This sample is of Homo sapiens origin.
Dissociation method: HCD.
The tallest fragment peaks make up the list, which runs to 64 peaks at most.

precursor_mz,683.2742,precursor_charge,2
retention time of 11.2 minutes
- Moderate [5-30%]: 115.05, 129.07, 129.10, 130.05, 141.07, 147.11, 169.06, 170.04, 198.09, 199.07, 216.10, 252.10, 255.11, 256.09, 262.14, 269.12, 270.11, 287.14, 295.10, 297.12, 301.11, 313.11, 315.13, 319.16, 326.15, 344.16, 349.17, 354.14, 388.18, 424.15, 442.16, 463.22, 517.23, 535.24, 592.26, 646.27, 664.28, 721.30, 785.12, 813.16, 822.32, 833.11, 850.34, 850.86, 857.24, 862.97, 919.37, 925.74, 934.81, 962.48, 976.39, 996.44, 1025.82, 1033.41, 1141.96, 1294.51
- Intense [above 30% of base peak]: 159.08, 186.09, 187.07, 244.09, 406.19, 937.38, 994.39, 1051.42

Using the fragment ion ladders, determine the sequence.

The precursor appears at m/z 683.2742 with charge 2+; its neutral mass is 1364.534 Da.

The y series goes from the C-terminus, and its starting value is water plus a proton (19.018):
y? 319.16: +300.14 = a gap that fits H + Y, or N + W (order open)
y? 406.19: +87.03 = S
y? 463.22: +57.03 = G
y? 592.26: +129.04 = E
y? 721.30: +129.04 = E
y? 850.34: +129.04 = E
y? 937.38: +87.04 = S
y? 994.39: +57.01 = G
y? 1051.42: +57.03 = G
y? 1294.51: +243.09 = a gap that fits D + Q, or E + N, or G + W (order open)
MH+ minus the last y ion: 71.03 = A

In the b series, reading runs from the N-terminus and begins at a proton (1.007):
b? 129.07: +128.06 = a gap that fits Q, or A + G (order open)
b? 186.09: +57.02 = G
b? 315.13: +129.04 = E

b 129.07 plus y 1294.51 differs from the neutral mass plus two protons by 57.03 = G

What the steps support is AGGEGGSEEEGS(300.14 Da); they leave the rest open.

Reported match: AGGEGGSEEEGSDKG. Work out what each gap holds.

300.14 = DKG (calculated 300.143)
Whole peptide: calculated 1364.533 Da, measured 1364.534.

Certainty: 99%
Peaks accounted for: 1051.42 is y11, 187.07 is internal GE, 159.08 is internal GE-CO, 406.19 is y4, 186.09 is b3, 994.39 is y10, 937.38 is y9, 244.09 is internal GGE, 463.22 is y5, 129.07 is b2, 721.30 is y7, 287.14 is a4, 592.26 is y6, 850.34 is y8, 315.13 is b4, 1033.41 is y11-H2O, 301.11 is internal GGEG, 976.39 is y10-H2O, 115.05 is internal GG, 919.37 is y9-H2O, 319.16 is y3, 354.14 is b5-H2O, 169.06 is internal GE-H2O, 1294.51 is y14, 388.18 is y4-H2O, 297.12 is b4-H2O